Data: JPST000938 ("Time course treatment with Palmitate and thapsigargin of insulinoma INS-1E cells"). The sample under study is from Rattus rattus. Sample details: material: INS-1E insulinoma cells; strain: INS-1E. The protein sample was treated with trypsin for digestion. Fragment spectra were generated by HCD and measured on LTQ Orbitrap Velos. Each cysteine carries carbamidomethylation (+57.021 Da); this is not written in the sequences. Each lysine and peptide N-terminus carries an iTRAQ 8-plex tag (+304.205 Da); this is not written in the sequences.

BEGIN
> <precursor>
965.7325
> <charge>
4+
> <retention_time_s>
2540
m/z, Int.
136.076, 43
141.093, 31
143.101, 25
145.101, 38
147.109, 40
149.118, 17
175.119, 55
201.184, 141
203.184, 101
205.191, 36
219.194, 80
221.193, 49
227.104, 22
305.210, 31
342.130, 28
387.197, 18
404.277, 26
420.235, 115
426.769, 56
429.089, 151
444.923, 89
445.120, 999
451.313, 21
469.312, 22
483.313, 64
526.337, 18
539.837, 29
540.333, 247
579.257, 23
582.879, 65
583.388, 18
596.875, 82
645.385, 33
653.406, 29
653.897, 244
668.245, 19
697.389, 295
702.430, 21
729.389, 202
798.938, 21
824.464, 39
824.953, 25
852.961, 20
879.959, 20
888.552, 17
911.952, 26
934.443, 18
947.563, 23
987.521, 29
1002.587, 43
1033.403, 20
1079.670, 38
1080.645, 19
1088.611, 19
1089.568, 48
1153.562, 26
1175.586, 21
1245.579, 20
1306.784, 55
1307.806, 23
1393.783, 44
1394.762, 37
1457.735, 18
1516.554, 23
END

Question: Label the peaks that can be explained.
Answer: 175.119 [y1 +R] | 579.257 [y4 +QM(ox)E] | 1457.735 [y9] | 729.389 [y9++] | 911.952 [y12++ +YSD] | 420.235 [b1 +D] | 426.769 [b2++ +K] | 483.313 [b3++ +L] | 1079.670 [b4 +N] | 540.333 [b4++] | 596.875 [b5++ +I] | 1306.784 [b6 +N] | 653.897 [b6++] | 702.430 [b7++ +P] | 824.464 [b9++ +ED] | 852.961 [b10++ +G] | 387.197 [y3-CH4SO] | 947.563 [y5-CH4SO] | 1393.783 [y9-CH4SO] | 697.389 [y9-CH4SO++] | 879.959 [y12-CH4SO++] | 645.385 [b6-NH3++] | 342.130 [internal PED] | 136.076 [imm Y] | 305.210 [tag ion] | 824.953 [b9++ isotope] | 1307.806 [b6 isotope]

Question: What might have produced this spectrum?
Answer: DKLNINPEDGM(ox)ADYSDPSYVKQM(ox)ER 99%

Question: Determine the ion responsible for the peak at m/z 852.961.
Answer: The signal at m/z 852.961 corresponds to b10++, namely the first 10 residues (DKLNINPEDG), charge 2+.

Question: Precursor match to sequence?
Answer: The m/z calculates to 965.7366, so the error is -4.2 ppm.